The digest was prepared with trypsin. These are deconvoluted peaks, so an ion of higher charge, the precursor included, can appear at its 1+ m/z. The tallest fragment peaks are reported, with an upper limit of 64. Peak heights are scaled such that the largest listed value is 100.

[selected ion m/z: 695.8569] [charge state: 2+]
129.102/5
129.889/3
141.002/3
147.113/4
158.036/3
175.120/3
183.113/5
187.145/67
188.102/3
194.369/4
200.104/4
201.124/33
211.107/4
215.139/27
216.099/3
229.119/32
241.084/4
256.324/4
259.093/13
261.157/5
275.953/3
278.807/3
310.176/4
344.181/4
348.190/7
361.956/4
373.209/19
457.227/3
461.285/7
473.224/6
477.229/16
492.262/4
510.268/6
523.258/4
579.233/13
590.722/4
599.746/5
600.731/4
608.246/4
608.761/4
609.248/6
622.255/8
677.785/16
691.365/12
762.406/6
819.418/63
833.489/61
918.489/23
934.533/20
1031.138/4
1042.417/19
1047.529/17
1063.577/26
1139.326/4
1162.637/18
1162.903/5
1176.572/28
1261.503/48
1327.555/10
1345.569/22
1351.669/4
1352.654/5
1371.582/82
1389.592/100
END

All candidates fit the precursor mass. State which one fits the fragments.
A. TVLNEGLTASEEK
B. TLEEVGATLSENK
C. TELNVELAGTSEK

B = TLEEVGATLSENK.

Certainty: 0.99
Peaks accounted for: {"y1": 147.113, "y2": 261.157, "y4": 477.229, "y6": 691.365, "y7": 762.406, "y8": 819.418, "y9": 918.489, "y10": 1047.529, "y11": 1176.572, "b2": 215.139, "b3": 344.181, "b4": 473.224, "y1-H2O": 129.102, "a2": 187.145, "internal ATLS": 373.209}